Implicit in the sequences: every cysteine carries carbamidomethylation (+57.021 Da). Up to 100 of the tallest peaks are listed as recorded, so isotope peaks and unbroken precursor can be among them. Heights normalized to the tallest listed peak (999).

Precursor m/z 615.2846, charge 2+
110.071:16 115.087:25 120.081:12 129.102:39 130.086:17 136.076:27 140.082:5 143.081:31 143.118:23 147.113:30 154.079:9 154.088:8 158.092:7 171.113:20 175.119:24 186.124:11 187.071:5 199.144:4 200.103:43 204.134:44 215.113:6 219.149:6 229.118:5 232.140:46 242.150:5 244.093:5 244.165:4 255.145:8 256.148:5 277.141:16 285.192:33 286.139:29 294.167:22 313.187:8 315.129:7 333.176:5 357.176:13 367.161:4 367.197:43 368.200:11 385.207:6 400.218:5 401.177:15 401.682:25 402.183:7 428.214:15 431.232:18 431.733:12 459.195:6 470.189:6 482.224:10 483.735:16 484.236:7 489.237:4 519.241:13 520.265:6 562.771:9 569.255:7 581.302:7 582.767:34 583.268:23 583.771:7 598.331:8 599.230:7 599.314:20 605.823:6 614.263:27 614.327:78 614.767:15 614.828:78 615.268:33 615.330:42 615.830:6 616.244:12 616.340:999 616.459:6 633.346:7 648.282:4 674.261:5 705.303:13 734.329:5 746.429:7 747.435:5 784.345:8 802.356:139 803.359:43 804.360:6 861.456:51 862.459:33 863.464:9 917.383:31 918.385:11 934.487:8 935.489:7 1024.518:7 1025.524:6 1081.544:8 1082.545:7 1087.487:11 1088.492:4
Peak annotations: y8 = 802.356, y2 = 204.134, b3 = 200.103, y8 M+1 = 803.359, y1-H2O = 129.102, a4 = 285.192, b2 = 143.081, y9 = 917.383, y1 = 147.113, internal GLD = 286.139, y8++ = 401.682, a2 = 115.087, y1-NH3 = 130.086, b5 = 428.214, y5 = 519.241, y7 = 705.303, internal AGLD = 357.176, y9 M+1 = 918.385, y2-H2O = 186.124, y11 = 1087.487, y8-H2O = 784.345, b4 = 313.187, y8++ M+1 = 402.183, internal PGEGEE = 599.230, y9++ = 459.195, internal PGEGE = 470.189, y8 M+2 = 804.360, internal AGL = 242.150, a5 = 400.218, internal GEG = 244.093, y3 = 333.176, y11 M+1 = 1088.492, y6 = 648.282
Potential peptides:
1) AAGLDPGEGEEGK (high, 99%)
Molecular formula: C50H80N14O22
Monoisotopic mass: 1228.5572 Da
Precursor error: -2.0 ppm
Matched intensity: 25%
Backbone bonds with an ion: 10 of 12
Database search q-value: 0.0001
From protein: WD repeat-containing protein 81 (Wdr81, Q5ND34)
Position in protein: 702-714
Neutral mass: 1228.555 Da
Residues the ladder does not order: G9-E10
Likely interfering peptide: HRPELIDYGK [z=2] - b2 = 294.167, y3 = 367.197, y4 = 482.224, b4 = 520.265, b5 = 633.346, b6 = 746.429, b7 = 861.456, y8 = 934.487, b8 = 1024.518, b9 = 1081.544

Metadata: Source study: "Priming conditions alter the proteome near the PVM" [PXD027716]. The analysed material came from Mus musculus. Recorded for this sample: strain: T. gondii ME49 expressing GFP and luciferase; material: bone marrow-derived dendritic cells; treatment: Toxoplasma gondii infection; time: 2 h post-infection. Proteolysis was carried out with trypsin. Peptides were fragmented with HCD and the spectra were recorded on Q Exactive HF.